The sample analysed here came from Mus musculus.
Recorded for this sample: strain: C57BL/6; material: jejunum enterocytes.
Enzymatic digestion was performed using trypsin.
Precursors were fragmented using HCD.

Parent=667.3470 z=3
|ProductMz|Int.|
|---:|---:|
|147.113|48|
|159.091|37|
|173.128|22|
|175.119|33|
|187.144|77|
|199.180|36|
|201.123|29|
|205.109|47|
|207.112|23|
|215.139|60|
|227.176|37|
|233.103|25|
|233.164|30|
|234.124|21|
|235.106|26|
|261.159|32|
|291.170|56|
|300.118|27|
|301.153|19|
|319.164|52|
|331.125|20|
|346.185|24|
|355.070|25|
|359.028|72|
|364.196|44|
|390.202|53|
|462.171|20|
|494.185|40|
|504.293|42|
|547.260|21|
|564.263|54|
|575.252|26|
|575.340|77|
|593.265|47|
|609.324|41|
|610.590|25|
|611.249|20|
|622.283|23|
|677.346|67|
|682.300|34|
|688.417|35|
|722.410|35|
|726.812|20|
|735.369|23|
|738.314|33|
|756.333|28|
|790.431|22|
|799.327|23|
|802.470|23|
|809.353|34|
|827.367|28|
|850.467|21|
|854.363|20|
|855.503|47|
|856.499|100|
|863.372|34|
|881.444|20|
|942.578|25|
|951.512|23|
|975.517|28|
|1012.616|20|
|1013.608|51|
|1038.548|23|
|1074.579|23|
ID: (+26)-IHNLALNC(cam)STQLADLYK (0.60)
Neutral mass: 1999.019 Da
Assignments: {"147.113": "y1", "504.293": "b4", "609.324": "y5", "688.417": "b6", "722.410": "y6", "951.512": "y8", "1038.548": "y9", "850.467": "y7"}